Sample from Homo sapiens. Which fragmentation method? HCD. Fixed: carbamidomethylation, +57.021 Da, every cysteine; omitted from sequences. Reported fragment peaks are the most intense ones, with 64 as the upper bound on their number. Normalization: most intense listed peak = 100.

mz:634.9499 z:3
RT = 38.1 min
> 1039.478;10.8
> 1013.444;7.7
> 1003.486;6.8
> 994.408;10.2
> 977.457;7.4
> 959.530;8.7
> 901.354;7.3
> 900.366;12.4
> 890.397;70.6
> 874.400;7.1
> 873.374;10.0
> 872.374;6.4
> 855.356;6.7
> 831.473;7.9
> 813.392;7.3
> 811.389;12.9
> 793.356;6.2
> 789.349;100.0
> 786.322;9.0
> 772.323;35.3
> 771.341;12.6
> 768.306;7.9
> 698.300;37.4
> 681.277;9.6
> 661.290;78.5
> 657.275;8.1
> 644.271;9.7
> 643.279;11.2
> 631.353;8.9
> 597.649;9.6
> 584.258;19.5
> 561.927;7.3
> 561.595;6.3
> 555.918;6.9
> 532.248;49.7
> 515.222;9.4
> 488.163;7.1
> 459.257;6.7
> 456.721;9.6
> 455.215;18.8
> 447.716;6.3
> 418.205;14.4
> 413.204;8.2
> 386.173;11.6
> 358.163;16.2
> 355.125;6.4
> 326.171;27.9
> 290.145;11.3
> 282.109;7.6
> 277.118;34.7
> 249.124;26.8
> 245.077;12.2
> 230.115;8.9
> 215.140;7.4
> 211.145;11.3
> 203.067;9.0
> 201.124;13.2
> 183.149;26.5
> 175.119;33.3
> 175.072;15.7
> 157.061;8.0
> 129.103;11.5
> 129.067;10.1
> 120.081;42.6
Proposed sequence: N(deam)SPLDEENLTQENQDR
Chance of being right: 99%
Chemical formula: C75H119N23O35; Share of listed intensity explained: 70%; Protein: Alpha-1-antichymotrypsin (SERPINA3, P01011); Protein positions: 26-41; Measured neutral mass: 1901.828 Da; Residues whose order the peaks leave open: N1-S2, P3-L4, D5-E6
Fragment ions: 175.119: y(1)+, 290.145: y(2)+, 418.205: y(3)+, 532.248: y(4)+, 661.290: y(5)+, 789.349: y(6)+, 890.397: y(7)+, 1003.486: y(8)+, 203.067: b(2)+, 413.204: b(4)+, 657.275: b(6)+, 786.322: b(7)+, 900.366: b(8)+, 1013.444: b(9)+, 515.222: y(4)-NH3+, 643.279: y(5)-H2O+, 644.271: y(5)-NH3+, 771.341: y(6)-H2O+, 772.323: y(6)-NH3+, 386.173: y(6)-H2O++, 873.374: y(7)-NH3+, 793.356: y(13)-H2O++, 282.109: b(3)-H2O+, 768.306: b(7)-H2O+, 175.072: a(2)+, 183.149: internal PL-CO, 211.145: internal PL, 215.140: internal LT, 230.115: internal TQ, 245.077: internal DE, 326.171: internal PLD, 358.163: internal LDE, 455.215: internal PLDE, 488.163: internal DEEN, 584.258: internal PLDEE, 698.300: internal PLDEEN